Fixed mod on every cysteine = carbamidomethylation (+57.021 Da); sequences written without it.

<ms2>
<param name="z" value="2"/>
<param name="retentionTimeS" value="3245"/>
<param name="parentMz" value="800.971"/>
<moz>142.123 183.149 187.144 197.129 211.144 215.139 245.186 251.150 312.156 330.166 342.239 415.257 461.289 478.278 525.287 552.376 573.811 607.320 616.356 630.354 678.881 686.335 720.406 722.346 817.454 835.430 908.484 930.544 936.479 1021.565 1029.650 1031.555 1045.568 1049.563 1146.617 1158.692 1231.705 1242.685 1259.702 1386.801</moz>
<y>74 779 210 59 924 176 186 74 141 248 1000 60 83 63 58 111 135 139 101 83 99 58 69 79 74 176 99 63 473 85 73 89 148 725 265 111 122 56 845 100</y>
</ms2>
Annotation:
  245.19 y2 +LL
  342.24 y3 +P
  552.38 y5 +PL
  1029.65 y9
  1158.69 y10 +E
  1386.80 y12 +DL
  215.14 b2 +LT
  330.17 b3 +D
  686.34 b6 +LEN
  936.48 b8 +LH
  1049.56 b9 +L
  525.29 b9^2
  1146.62 b10 +P
  573.81 b10^2
  1259.70 b11 +L
  630.35 b11^2
  678.88 b12^2 +P
  197.13 b2-H2O
  312.16 b3-H2O
  1031.56 b9-H2O
  1242.69 b11-NH3
  187.14 a2
  908.48 a8
  1021.57 a9
  1231.71 a11
  183.15 internal-LP-CO
  211.14 internal-LP
  251.15 internal-LH
  461.29 internal-LHLP
  478.28 internal-NLHL
Proposed sequence: LTDLENLHLPLPLL 0.99
PTMs: none | Formula: C75H125N17O21 | Backbone bonds with an ion: 10 of 13 | Protein: Beta-casein (CSN2, P05814) | Organism: Homo sapiens

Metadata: Sample: Homo sapiens. Conditions of this sample: material: breast milk. Fragmentation was done with HCD.